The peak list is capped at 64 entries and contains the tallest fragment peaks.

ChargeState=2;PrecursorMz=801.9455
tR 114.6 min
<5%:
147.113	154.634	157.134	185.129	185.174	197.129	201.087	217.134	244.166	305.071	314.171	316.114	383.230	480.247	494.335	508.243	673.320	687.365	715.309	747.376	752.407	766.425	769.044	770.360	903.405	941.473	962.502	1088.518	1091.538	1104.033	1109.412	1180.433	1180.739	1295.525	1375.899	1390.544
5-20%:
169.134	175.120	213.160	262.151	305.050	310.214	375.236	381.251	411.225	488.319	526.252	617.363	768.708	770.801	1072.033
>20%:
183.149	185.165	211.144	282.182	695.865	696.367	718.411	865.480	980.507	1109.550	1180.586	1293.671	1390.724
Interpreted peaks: y(1) +R = 175.12, y(2) +S = 262.15, y(3) +L = 375.24, y(4) +I = 488.32, y(5) +E = 617.36, y(6) +T = 718.41, y(7) +F = 865.48, y(8) +D = 980.51, y(9) +E = 1109.55, y(10) +A = 1180.59, y(11) +L = 1293.67, y(12) +P = 1390.72, y(12)++ = 695.87, y(13)++ +L = 752.41, b(2) +VL = 213.16, b(3) +P = 310.21, b(5) +LA = 494.34, y(8)-H2O = 962.50, y(9)-H2O = 1091.54, a(2) = 185.17, int. LA-CO = 157.13, int. LP-CO = 183.15, int. LA = 185.13, int. AE = 201.09, int. LP = 211.14, int. PLA = 282.18, int. LAE = 314.17, int. AED = 316.11, int. PLAE = 411.23, int. PLAED = 526.25, int. PLAEDF = 673.32, y(12)++ isotope = 696.37
Putative peptide: VLPLAEDFTEILSR
Match confidence: 99%
Mods: none | Bond coverage: 13 of 13 | Organism: Mus musculus | Neutral mass: 1601.876 Da | Stretches of unproven order: none

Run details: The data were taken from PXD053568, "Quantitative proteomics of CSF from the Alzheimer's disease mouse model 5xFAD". Species: Mus musculus. The study tests how amyloid pathology in the 5xFAD Alzheimer's disease mouse model changes the cerebrospinal fluid proteome, using an improved CSF collection method. CSF from 7-month-old 5xFAD mice and wild-type littermates (n = 5 each) was analysed by label-free LC-MS/MS with both data-dependent and data-independent acquisition. Conditions of this sample: material: cerebrospinal fluid. The proteins were cleaved with trypsin. Instrument = Q Exactive HF; fragmentation = HCD.